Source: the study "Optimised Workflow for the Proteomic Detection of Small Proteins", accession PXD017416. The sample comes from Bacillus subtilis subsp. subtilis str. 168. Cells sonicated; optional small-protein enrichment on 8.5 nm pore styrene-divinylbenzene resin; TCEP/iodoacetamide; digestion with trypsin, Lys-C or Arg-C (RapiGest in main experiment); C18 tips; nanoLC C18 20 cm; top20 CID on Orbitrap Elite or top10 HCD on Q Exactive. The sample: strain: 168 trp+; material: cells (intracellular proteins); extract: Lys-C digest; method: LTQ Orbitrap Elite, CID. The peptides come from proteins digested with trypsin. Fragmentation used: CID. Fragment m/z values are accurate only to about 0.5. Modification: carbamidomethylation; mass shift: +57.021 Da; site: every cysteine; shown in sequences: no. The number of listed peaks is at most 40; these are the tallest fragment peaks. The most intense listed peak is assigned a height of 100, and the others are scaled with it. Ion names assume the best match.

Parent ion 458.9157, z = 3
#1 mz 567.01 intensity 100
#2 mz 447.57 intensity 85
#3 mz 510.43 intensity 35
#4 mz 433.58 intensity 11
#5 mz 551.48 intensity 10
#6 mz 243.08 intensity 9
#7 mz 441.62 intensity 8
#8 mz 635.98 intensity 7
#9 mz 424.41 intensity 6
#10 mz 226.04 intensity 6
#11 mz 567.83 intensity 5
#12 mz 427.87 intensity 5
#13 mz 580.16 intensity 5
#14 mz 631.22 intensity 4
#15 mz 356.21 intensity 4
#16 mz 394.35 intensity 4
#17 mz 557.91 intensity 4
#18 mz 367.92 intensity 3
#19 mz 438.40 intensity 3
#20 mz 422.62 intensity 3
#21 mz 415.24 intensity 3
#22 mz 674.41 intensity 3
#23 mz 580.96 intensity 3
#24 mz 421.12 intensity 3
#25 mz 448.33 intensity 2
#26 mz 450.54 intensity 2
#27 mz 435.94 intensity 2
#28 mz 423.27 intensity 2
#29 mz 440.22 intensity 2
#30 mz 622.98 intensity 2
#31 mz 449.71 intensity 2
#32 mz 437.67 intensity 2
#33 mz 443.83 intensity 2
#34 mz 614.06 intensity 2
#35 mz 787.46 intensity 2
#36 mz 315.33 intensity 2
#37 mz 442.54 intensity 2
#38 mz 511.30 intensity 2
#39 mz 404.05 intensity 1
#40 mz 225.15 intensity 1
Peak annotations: 447.57 (y4); 367.92 (y7(2+) +TDA); 424.41 (y8(2+) +I); 510.43 (y10(2+) +TA); 567.01 (y11(2+) +L); 243.08 (b2 +NQ); 356.21 (b3 +L); 440.22 (b4-NH3)
Putative peptide: NQLTAITDASGRK
Confidence: 99%
Mods: none
Precursor error: -0.7 ppm
Explained intensity: 68%
Backbone bonds with an ion: 5 of 12
Organism: Bacillus subtilis
Order not fixed by the main ion series: N1-Q2, T4-A5, T7-A9, S10-K13